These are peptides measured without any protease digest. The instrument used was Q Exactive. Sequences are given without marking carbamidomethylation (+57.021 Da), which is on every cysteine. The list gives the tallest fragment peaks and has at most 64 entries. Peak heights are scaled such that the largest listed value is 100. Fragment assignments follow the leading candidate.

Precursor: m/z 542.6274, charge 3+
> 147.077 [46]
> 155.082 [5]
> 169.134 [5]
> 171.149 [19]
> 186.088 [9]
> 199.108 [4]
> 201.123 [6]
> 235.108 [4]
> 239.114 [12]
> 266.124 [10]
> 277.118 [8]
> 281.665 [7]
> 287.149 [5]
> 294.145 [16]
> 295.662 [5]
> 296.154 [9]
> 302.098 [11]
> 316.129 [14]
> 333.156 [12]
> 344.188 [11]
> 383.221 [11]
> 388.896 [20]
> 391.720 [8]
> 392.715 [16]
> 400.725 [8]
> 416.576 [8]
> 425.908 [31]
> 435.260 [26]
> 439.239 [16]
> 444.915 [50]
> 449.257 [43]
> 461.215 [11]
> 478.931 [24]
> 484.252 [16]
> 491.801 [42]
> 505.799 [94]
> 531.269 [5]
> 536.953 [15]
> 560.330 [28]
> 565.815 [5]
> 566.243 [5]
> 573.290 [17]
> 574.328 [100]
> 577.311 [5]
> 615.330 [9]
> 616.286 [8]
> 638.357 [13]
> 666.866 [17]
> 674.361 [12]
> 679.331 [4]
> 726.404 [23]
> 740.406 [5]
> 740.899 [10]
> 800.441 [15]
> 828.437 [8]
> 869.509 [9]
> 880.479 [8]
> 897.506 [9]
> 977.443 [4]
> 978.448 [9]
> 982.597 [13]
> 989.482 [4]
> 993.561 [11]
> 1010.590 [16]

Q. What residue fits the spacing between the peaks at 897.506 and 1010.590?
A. Subtraction gives 113.084, which matches the residue mass of leucine or isoleucine (L/I) (113.084).

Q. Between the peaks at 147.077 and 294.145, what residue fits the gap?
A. The two peaks differ by 147.068; this matches phenylalanine (F), residue mass 147.068.

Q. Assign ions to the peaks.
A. {"147.08": "y1", "186.09": "int(QG)", "266.12": "int(HQ)", "277.12": "y2-NH3", "287.15": "b4-NH3++", "294.15": "y2", "295.66": "b4++", "333.16": "y3-H2O", "344.19": "b5++", "392.72": "b6++", "449.26": "b7++", "461.22": "y4-H2O", "505.80": "b8++", "531.27": "int(RYNP)", "536.95": "precursor-NH3+++", "565.82": "b9-NH3++", "573.29": "b4-NH3", "574.33": "b9++", "616.29": "y5", "638.36": "b10++", "666.87": "b11++", "740.41": "b12++", "869.51": "a7", "880.48": "b7-NH3", "897.51": "b7", "982.60": "a8", "993.56": "b8-NH3", "1010.59": "b8"}

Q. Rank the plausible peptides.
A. RRYNPPIIHQGFQ (prob. 99%)

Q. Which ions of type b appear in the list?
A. b4, b5, b6, b7, b8, b9, b10, b11 and b12.